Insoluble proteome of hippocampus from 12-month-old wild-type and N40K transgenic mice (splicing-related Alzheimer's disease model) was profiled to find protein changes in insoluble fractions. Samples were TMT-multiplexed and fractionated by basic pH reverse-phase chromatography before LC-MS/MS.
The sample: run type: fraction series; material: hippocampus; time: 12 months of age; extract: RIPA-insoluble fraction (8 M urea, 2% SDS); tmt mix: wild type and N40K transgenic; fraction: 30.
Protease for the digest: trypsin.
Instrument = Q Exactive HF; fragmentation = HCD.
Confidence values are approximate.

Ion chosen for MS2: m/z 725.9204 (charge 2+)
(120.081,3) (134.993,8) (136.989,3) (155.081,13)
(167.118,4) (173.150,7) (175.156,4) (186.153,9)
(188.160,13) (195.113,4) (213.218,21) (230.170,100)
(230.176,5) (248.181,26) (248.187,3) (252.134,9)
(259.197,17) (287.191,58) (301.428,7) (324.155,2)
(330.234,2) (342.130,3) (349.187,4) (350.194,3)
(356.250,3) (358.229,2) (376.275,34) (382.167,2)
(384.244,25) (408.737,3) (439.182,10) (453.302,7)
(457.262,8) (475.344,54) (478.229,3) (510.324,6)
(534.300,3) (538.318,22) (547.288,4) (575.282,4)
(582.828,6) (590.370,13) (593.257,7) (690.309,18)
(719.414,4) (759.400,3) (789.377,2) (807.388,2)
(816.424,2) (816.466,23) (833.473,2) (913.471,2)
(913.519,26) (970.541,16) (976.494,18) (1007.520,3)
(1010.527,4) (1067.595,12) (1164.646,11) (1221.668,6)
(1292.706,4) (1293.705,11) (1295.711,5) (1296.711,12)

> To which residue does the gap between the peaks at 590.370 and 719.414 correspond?
The residue matching the gap of 129.044 is glutamate (E), residue mass 129.043.

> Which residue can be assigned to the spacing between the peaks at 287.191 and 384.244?
For a gap of 97.053, the match is proline (P), with residue mass 97.053.

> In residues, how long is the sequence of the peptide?
Length: 10 residues.

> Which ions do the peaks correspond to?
{"376.275": "y1 +K[TMT6plex]", "475.344": "y2 +V", "590.370": "y3 +D", "719.414": "y4 +E", "816.466": "y5 +P", "408.737": "y5(2+)", "913.519": "y6 +P", "457.262": "y6(2+)", "970.541": "y7 +G", "1067.595": "y8 +P", "534.300": "y8(2+)", "1164.646": "y9 +P", "582.828": "y9(2+)", "287.191": "b1 +[TMT6plex]-G", "384.244": "b2 +P", "538.318": "b4 +PG", "976.494": "b8", "259.197": "a1", "356.250": "a2", "453.302": "a3", "510.324": "a4", "155.081": "internal PG", "167.118": "internal PP-CO", "195.113": "internal PP", "252.134": "internal PPG", "324.155": "internal PPE", "342.130": "internal PED", "349.187": "internal PPGP", "439.182": "internal PPED", "478.229": "internal PGPPE", "575.282": "internal PPGPPE", "593.257": "internal PGPPED", "230.170": "whole tag"}

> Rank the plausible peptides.
[TMT6plex]-GPPGPPEDVK[TMT6plex]
Match confidence: secure, 99%
Alternatives: none in contention